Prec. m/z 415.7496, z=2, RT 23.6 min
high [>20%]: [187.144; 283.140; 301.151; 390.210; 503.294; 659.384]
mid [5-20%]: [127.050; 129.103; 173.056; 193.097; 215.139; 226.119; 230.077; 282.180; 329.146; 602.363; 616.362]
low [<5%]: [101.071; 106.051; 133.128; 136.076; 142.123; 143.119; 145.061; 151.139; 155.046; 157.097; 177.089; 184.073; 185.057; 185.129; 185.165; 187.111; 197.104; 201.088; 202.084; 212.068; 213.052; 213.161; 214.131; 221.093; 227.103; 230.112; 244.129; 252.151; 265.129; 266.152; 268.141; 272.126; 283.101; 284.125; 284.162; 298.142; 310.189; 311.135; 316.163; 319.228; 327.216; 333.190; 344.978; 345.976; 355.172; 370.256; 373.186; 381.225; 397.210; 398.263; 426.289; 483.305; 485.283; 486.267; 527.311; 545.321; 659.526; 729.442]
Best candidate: TLAEPPAK(+4.03) (confidence 0.70)
Fragment assignments: 151.14 y1 +K(+4.03), 319.23 y3 +PA, 545.32 y5 +EP, 616.36 y6 +A, 729.44 y7 +L, 215.14 b2 +TL, 133.13 y1-18, 527.31 y5-18, 397.21 b4-18, 187.14 a2

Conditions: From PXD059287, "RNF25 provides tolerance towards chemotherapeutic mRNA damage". The sample comes from Homo sapiens. Sample details: strain: HAP1; material: cells; dose: 5 µM; time: 4 hours; extract: diGly (ubiquitin remnant) peptide enrichment. The sample was digested using trypsin. The mass spectrometer used was Q Exactive Plus, with HCD as the fragmentation method.